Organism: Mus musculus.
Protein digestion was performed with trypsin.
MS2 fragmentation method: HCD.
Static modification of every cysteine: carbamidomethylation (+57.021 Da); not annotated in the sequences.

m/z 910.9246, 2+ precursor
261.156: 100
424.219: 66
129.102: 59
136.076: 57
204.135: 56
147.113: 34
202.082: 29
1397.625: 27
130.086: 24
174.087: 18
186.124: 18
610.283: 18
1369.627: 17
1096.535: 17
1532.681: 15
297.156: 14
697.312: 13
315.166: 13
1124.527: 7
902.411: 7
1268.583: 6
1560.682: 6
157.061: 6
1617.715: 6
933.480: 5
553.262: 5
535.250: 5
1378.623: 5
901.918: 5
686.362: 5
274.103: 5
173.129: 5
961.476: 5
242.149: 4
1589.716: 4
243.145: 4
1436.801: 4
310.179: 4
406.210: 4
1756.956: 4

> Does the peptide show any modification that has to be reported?
The answer is no.

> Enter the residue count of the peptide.
Number of residues: 17.

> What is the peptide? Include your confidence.
NSIQSRTSSYSGEYGGK (prob. 0.99)

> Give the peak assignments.
147.11 (y1) | 204.14 (y2) | 261.16 (y3) | 424.22 (y4) | 553.26 (y5) | 610.28 (y6) | 697.31 (y7) | 1378.62 (y13) | 202.08 (b2) | 315.17 (b3) | 686.36 (b6) | 961.48 (b9) | 1124.53 (b10) | 1268.58 (b12) | 1397.63 (b13) | 1560.68 (b14) | 1617.72 (b15) | 129.10 (y1-H2O) | 130.09 (y1-NH3) | 186.12 (y2-H2O) | 243.15 (y3-H2O) | 406.21 (y4-H2O) | 535.25 (y5-H2O) | 297.16 (b3-H2O) | 174.09 (a2) | 933.48 (a9) | 1096.54 (a10) | 1369.63 (a13) | 1589.72 (a15) | 901.92 (precursor-H2O^2+) | 902.41 (precursor-NH3^2+) | 242.15 (int IQ) | 274.10 (int SGE) | 136.08 (immonium Y)

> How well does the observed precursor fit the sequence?
+0.5 ppm, based on a calculated m/z of 910.9241.

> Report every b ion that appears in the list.
b2, b3, b6, b9, b10, b12, b13, b14 and b15.

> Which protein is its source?
Zymogen granule membrane protein 16 (Zg16, Q8K0C5), residues 17 to 33.

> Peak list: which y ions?
y1, y2, y3, y4, y5, y6, y7 and y13.